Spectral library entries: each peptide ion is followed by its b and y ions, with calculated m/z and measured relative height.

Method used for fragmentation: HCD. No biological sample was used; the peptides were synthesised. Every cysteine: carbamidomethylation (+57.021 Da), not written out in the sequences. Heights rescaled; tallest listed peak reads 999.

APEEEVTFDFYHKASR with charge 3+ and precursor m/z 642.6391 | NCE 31
169.097/345 = b2; 175.119/240 = y1; 298.140/66 = b3; 299.675/232 = y5^2+; 333.188/388 = y3;
454.741/337 = y7^2+; 461.283/329 = y4; 512.254/97 = y8^2+; 556.225/90 = b5; 585.788/307 = y9^2+;
598.342/472 = y5; 636.312/999 = y10^2+; 685.846/648 = y11^2+; 750.367/341 = y12^2+; 761.405/346 = y6;
814.889/683 = y13^2+; 879.410/616 = y14^2+; 908.474/281 = y7; 927.936/81 = y15^2+; 1023.501/426 = y8;
1170.569/243 = y9; 1271.617/130 = y10

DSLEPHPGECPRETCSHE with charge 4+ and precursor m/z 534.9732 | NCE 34
148.060/559 = y1; 203.066/209 = b2; 285.119/104 = y2; 316.150/16 = b3; 372.151/26 = y3;
445.193/10 = b4; 486.863/113 = y12^3+; 508.217/9 = y8^2+; 532.549/251 = y13^3+; 564.900/305 = y14^3+;
588.232/40 = y9^2+; 607.914/20 = y15^3+; 645.609/68 = y16^3+; 674.620/30 = y17^3+; 681.264/112 = y11^2+;
729.790/999 = y12^2+; 798.320/34 = y13^2+; 846.846/66 = y14^2+; 1175.457/18 = y9

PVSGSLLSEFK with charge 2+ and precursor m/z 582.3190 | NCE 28
147.113/39 = y1; 197.128/541 = b2; 284.160/108 = b3; 294.181/112 = y2; 341.182/21 = b4;
423.224/22 = y3; 428.214/23 = b5; 484.258/2 = y9^2+; 510.256/83 = y4; 533.793/11 = y10^2+;
541.298/24 = b6; 623.340/53 = y5; 654.382/26 = b7; 736.424/33 = y6; 741.414/6 = b8;
823.456/41 = y7; 870.457/27 = b9; 880.477/114 = y8; 967.509/999 = y9; 1017.525/9 = b10;
1066.578/141 = y10

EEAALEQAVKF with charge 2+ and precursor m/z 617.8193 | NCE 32
166.086/161 = y1; 259.092/466 = b2; 294.181/999 = y2; 296.676/5 = y5^2+; 330.130/234 = b3;
361.198/7 = y6^2+; 393.250/171 = y3; 401.167/98 = b4; 417.740/32 = y7^2+; 464.287/187 = y4;
488.777/36 = y9^2+; 514.251/49 = b5; 592.345/189 = y5; 643.293/19 = b6; 721.388/402 = y6;
771.352/15 = b7; 834.472/351 = y7; 842.389/35 = b8; 905.509/246 = y8; 941.457/8 = b9;
976.546/281 = y9; 1069.552/7 = b10; 1105.589/12 = y10

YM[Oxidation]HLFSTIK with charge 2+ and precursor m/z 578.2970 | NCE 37
147.113/999 = y1; 260.197/344 = y2; 311.106/133 = b2; 354.662/12 = b5^2+; 361.245/158 = y3;
398.178/31 = b6^2+; 423.248/558 = y7^2+; 448.165/356 = b3; 448.277/346 = y4; 496.765/87 = y8^2+;
561.249/218 = b4; 595.345/642 = y5; 708.317/94 = b5; 708.429/471 = y6; 795.349/23 = b6;
845.488/408 = y7; 896.397/29 = b7; 992.523/16 = y8

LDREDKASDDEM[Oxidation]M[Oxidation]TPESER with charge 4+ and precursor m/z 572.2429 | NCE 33
175.119/84 = y1; 309.148/219 = y5^2+; 359.672/23 = y6^2+; 379.196/52 = b6^2+; 391.194/115 = y3;
414.714/69 = b7^2+; 425.521/21 = b11^3+; 474.533/131 = b12^3+; 515.744/63 = b9^2+; 520.236/121 = y4;
523.545/23 = b13^3+; 557.228/25 = b14^3+; 573.257/523 = b10^2+; 617.289/999 = y5; 629.289/114 = b5;
637.778/194 = b11^2+; 711.296/234 = b12^2+; 718.337/77 = y6; 757.384/63 = b6; 784.814/34 = b13^2+

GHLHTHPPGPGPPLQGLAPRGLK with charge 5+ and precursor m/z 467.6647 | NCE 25
147.113/44 = y1; 195.088/33 = b2; 321.208/21 = y6^2+; 363.518/55 = b11^3+; 383.908/26 = y11^3+;
395.869/31 = b12^3+; 406.261/141 = y8^2+; 416.259/56 = y12^3+; 439.225/33 = b8^2+; 467.736/528 = b9^2+;
470.290/178 = y9^2+; 526.832/70 = y10^2+; 544.773/999 = b11^2+; 546.278/53 = b5; 570.372/68 = y5;
575.359/430 = y11^2+; 593.299/54 = b12^2+; 641.409/34 = y6; 683.337/49 = b6; 698.368/51 = b14^2+;
811.515/29 = y8

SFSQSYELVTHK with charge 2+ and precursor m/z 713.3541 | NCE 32
147.113/117 = y1; 235.108/631 = b2; 284.172/327 = y2; 322.140/132 = b3; 385.219/625 = y3;
484.288/278 = y4; 537.230/24 = b5; 596.304/137 = y10^2+; 597.372/288 = y5; 669.838/31 = y11^2+;
726.414/349 = y6; 889.478/429 = y7; 976.510/999 = y8; 1104.568/120 = y9; 1191.600/589 = y10

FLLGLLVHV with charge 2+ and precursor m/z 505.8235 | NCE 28
118.086/36 = y1; 255.145/612 = y2; 261.160/728 = b2; 354.214/142 = y3; 467.298/113 = y4;
580.382/65 = y5; 637.403/524 = y6; 750.487/999 = y7; 863.571/62 = y8